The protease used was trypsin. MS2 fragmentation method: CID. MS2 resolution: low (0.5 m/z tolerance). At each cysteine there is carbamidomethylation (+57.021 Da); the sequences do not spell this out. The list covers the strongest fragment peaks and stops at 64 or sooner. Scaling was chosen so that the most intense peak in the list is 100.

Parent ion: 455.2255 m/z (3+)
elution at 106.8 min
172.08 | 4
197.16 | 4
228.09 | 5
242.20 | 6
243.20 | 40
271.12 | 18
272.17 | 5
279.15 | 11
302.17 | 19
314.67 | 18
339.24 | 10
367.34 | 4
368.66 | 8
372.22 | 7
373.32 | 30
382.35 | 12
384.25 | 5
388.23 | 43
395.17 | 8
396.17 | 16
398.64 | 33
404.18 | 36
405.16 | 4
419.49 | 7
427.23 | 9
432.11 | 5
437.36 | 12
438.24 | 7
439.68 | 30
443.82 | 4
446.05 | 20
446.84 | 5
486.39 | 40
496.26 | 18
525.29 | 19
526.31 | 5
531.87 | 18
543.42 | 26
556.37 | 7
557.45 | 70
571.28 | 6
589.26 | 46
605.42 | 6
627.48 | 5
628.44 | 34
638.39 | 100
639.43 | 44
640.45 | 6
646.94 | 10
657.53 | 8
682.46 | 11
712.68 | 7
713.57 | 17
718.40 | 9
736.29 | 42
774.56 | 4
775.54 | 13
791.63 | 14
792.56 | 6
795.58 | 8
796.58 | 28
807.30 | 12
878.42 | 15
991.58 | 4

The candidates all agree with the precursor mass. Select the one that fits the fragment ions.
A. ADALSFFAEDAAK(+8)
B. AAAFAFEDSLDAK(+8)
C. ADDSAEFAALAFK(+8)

C: ADDSAEFAALAFK(+8). Tally of matched b and y ions: 4 for A, 4 for B and 17 for C.

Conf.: confident
Peaks accounted for: y3 (373.32); y4 (486.39); y5 (557.45); y5^2+ (279.15); y6 (628.44); y6^2+ (314.67); y7 (775.54); y7^2+ (388.23); y12^2+ (646.94); b6 (589.26); b7 (736.29); b7^2+ (368.66); b8 (807.30); b8^2+ (404.18); b9 (878.42); b9^2+ (439.68); b10 (991.58); b10^2+ (496.26); b12^2+ (605.42); y8-H2O^2+ (443.82); b6-H2O (571.28); b8-H2O^2+ (395.17); b3 or y2 (302.17); y10^2+ or b11^2+ (531.87)